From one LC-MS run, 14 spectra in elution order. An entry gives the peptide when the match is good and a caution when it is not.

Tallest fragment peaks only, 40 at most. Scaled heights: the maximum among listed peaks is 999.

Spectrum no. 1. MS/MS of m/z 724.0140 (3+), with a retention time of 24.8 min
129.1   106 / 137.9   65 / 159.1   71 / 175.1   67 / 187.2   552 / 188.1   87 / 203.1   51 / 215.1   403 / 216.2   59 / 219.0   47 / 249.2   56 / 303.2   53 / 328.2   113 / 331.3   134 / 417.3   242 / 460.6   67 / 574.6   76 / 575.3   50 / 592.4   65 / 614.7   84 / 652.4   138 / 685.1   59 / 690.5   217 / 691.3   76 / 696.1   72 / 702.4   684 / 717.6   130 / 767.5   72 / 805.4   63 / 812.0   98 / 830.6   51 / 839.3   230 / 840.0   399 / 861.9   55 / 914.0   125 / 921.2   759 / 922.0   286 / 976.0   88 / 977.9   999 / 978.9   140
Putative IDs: unknown

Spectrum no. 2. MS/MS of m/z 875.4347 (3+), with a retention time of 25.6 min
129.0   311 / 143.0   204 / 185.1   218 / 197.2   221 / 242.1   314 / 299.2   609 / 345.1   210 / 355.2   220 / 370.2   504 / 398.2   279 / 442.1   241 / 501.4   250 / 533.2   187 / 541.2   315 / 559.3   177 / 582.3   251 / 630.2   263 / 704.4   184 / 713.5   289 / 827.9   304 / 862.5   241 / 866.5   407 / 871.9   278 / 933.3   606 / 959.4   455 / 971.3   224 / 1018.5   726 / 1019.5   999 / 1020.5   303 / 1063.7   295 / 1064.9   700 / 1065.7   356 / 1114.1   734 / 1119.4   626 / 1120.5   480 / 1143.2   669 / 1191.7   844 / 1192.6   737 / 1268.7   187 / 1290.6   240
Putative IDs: none found

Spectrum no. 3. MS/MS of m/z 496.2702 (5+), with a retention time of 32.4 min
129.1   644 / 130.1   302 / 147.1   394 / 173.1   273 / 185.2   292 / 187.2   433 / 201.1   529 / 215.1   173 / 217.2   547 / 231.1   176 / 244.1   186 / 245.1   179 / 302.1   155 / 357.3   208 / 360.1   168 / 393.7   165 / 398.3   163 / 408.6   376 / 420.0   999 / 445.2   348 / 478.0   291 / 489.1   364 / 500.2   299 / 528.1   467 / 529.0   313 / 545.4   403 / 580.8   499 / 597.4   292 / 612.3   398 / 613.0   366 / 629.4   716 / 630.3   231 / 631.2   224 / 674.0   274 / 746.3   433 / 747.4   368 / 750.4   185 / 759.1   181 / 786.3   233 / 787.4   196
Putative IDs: no peptide assigned

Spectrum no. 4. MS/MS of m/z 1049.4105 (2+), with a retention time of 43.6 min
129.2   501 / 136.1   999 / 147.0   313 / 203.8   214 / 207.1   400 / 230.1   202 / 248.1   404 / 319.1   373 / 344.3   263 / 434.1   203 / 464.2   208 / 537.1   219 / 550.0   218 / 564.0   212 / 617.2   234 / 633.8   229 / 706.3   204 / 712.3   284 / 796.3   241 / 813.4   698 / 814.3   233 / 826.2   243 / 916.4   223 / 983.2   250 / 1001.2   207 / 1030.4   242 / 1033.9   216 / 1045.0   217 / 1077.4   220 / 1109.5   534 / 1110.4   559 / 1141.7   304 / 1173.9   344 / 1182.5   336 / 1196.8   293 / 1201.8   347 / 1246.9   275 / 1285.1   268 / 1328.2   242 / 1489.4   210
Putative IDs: unidentified

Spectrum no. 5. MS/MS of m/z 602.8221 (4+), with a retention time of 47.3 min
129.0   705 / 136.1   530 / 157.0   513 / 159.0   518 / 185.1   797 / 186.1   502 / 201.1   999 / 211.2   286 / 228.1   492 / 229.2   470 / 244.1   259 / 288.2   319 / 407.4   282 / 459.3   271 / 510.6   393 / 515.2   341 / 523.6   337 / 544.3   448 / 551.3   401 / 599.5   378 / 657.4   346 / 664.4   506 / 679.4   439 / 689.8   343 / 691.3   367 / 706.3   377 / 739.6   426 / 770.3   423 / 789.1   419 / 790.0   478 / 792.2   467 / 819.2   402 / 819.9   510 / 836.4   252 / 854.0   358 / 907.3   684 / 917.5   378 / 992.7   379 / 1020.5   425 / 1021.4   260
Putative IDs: no reliable match

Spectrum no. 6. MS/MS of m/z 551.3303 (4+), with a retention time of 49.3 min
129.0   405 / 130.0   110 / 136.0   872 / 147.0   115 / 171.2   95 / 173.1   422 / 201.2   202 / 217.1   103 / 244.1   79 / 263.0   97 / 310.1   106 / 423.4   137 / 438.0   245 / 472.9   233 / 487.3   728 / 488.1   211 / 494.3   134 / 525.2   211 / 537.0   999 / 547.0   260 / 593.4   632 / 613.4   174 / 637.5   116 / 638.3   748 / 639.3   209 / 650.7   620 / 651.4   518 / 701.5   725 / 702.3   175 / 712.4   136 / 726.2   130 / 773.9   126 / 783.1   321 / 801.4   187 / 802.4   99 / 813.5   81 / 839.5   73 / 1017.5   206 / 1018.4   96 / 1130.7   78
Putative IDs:
#1 SLKPVLYTDLVVSRLQSRK 99%
Assigned peaks: 537.0 = y9^2+, 136.0 = imm Y, 638.3 = b6, 487.3 = y8^2+, 701.5 = y12^2+, 593.4 = y10^2+, 650.7 = y11^2+, 173.1 = a2, 129.0 = y1-H2O, 783.1 = y13^2+, 547.0 = parent-H2O^4+, 438.0 = y7^2+, 525.2 = b5, 639.3 = b6 M+1, 1017.5 = b9, 201.2 = b2, 801.4 = b7, 773.9 = y13-H2O^2+, 147.0 = y1, 802.4 = b7 M+1, 263.0 = b5^2+, 1018.4 = b9 M+1, 1130.7 = b10, 839.5 = y14^2+

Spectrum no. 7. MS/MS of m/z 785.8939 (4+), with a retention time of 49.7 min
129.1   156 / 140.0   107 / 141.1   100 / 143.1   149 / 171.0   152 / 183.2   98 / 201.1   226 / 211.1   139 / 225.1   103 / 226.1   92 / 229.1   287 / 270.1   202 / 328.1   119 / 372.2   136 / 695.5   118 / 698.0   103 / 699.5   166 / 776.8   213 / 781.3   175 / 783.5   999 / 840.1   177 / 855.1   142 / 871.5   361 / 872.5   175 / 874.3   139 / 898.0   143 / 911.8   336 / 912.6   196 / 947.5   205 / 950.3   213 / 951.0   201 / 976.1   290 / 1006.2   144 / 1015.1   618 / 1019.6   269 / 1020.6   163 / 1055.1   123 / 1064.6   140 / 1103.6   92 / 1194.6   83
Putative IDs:
#1 AVVFETGEAGAASGAGSLPGEVRTQEPAEPQK 90%
Assigned peaks: 783.5 = y14^2+, 911.8 = y17^2+, 976.1 = y19^2+, 1019.6 = y20^2+, 947.5 = y18^2+, 270.1 = b3, 840.1 = y15^2+, 129.1 = y1-H2O, 171.0 = b2, 143.1 = a2, 372.2 = y3, 1055.1 = y21^2+, 1103.6 = b12

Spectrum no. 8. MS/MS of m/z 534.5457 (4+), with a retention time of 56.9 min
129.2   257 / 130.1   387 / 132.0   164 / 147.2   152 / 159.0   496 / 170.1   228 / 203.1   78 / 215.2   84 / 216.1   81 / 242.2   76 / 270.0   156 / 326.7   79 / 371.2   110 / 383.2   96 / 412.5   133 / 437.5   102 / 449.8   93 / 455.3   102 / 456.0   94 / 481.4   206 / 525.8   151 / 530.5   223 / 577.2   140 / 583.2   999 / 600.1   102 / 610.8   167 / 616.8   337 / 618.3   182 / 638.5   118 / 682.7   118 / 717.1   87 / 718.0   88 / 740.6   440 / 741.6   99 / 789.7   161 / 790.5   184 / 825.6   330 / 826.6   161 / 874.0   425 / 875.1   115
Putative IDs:
#1 WTTPAVDEHSQLRLLLQK 90%
Assigned peaks: 583.2 = y15^3+, 159.0 = imm W, 740.6 = y12^2+, 874.0 = y15^2+, 130.1 = y1-NH3, 616.8 = y16^3+, 825.6 = y14^2+, 270.0 = b2-H2O, 147.2 = y1, 371.2 = b3-H2O or y3-NH3, 456.0 = y11^3+, 242.2 = y4-H2O^2+

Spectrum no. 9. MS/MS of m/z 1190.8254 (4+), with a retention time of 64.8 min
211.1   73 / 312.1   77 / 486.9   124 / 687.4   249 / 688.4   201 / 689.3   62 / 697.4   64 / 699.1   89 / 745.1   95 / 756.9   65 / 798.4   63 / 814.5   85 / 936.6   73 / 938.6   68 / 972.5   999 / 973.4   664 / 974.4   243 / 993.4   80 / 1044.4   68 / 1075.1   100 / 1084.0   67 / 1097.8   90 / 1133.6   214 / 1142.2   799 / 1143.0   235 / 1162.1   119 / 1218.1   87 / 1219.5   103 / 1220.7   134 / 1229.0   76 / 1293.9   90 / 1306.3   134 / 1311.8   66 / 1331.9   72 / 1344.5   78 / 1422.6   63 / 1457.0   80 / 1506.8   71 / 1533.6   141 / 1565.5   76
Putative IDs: unassigned

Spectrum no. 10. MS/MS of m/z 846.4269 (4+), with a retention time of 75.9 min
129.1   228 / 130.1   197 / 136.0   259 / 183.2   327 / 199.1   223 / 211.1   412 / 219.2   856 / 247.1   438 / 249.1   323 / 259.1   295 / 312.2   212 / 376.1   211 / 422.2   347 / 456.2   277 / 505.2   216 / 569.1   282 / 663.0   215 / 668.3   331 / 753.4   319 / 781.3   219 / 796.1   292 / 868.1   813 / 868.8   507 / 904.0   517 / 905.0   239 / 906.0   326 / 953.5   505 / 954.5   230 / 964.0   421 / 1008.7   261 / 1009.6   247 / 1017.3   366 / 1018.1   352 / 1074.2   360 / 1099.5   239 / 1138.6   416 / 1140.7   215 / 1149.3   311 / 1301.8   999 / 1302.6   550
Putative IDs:
#1 FVEEYIPTQEIQVTSIHWNYKTTDDVVK 90%
Assigned peaks: 1301.8 = y22^2+, 219.2 = a2, 868.1 = y22^3+, 904.0 = y15^2+, 953.5 = y16^2+, 247.1 = b2, 1138.6 = y19^2+, 1017.3 = y17^2+, 1074.2 = y18^2+, 668.3 = b5, 906.0 = y23^3+, 753.4 = y12^2+ or a6, 1149.3 = b19-H2O^2+, 136.0 = imm Y, 129.1 = y1-H2O, 781.3 = b6, 505.2 = b4, 376.1 = b3

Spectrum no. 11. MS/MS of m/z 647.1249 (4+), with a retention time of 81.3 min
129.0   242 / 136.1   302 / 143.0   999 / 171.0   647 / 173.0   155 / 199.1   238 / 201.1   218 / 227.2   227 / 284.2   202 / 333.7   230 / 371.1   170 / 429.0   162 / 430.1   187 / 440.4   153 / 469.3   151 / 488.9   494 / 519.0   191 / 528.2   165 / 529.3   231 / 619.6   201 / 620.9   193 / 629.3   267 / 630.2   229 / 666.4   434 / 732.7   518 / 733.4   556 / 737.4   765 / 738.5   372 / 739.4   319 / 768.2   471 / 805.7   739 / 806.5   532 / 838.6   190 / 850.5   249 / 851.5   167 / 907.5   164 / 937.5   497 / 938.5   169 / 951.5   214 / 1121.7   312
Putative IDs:
#1 AVLSPIRGLLTPESDVSIAHVLAAR 99%
Assigned peaks: 143.0 = a2, 737.4 = y7 or b7, 171.0 = b2, 732.7 = y14^2+, 937.5 = y9, 488.9 = y14^3+, 768.2 = y22^3+, 666.4 = y6, 1121.7 = b11, 850.5 = y8, 529.3 = y5, 333.7 = y6^2+, 951.5 = b19-H2O^2+, 284.2 = b3, 519.0 = y10^2+, 430.1 = y4, 371.1 = b4, 938.5 = y9 M+1, 851.5 = y8 M+1, 907.5 = b9, 469.3 = y9^2+

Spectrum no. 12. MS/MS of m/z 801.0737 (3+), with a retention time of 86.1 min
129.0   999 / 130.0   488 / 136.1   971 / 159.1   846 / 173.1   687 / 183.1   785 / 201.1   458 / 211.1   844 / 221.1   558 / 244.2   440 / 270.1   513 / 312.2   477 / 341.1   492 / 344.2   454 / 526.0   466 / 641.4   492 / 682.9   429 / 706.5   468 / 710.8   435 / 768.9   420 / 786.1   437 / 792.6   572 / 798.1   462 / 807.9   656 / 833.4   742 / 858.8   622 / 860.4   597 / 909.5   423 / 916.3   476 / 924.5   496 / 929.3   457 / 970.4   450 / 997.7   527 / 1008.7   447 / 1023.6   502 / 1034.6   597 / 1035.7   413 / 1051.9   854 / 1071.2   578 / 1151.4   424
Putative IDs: none found

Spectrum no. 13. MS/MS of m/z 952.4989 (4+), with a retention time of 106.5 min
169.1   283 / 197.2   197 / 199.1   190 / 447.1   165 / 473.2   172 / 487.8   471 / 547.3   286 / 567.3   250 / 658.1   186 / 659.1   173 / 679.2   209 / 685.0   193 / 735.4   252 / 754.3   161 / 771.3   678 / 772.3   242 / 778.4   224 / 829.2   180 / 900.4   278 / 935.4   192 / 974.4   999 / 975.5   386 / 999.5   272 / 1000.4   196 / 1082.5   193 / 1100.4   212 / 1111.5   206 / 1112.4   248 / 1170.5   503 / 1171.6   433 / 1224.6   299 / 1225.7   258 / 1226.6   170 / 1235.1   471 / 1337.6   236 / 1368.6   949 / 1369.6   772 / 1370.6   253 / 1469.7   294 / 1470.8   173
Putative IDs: no peptide assigned

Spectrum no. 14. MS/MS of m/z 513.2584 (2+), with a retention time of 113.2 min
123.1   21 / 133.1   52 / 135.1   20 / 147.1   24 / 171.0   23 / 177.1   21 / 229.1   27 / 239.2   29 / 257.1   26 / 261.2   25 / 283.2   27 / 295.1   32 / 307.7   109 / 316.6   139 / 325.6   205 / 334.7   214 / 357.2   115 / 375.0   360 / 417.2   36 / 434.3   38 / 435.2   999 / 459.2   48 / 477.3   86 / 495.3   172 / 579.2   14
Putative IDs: unidentified

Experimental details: The sample was taken from Mus musculus. Sample details: strain: Swiss; material: brain synaptic membrane fraction; time: postnatal day 15; extract: co-immunoprecipitation, on-bead tryptic digest. Protein cleavage by trypsin. Instrument and fragmentation method: Orbitrap Fusion, HCD. Fragment tolerance: 0.5 m/z.